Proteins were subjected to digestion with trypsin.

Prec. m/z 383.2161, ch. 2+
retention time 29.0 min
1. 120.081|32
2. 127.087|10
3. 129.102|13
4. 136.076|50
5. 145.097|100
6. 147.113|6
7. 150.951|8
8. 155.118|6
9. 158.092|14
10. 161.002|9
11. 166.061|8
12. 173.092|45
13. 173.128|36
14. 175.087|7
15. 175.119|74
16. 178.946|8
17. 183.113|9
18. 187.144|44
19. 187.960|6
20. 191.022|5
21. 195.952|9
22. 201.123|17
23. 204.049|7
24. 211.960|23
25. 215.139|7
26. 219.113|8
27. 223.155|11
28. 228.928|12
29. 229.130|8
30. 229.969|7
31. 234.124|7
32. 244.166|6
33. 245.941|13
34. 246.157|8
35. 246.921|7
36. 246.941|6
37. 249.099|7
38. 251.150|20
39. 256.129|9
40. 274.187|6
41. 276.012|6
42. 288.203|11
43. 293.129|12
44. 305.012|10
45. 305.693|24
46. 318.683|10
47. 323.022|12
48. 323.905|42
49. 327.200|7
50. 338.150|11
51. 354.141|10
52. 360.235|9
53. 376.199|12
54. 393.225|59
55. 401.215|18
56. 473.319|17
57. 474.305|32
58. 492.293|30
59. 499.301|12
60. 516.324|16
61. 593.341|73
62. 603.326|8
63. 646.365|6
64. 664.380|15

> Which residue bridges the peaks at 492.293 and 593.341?
Observed difference: 101.048. Matching residue: threonine (T). Residue mass: 101.048.

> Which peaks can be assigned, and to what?
120.081 is immonium F; 145.097 is a2; 158.092 is y1-NH3; 173.092 is b2; 173.128 is int TV-CO; 175.119 is y1; 183.113 is int TV-H2O; 201.123 is int TV; 219.113 is int FA; 229.130 is y2-NH3; 246.157 is y2; 256.129 is b3-H2O; 376.199 is y3-NH3; 393.225 is y3; 492.293 is y4; 593.341 is y5; 646.365 is y6-H2O; 664.380 is y6

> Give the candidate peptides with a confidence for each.
TATVFAR (99%)

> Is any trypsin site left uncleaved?
No missed sites.

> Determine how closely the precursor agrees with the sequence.
The calculated m/z equals 383.2163; accordingly, the error equals -0.6 ppm.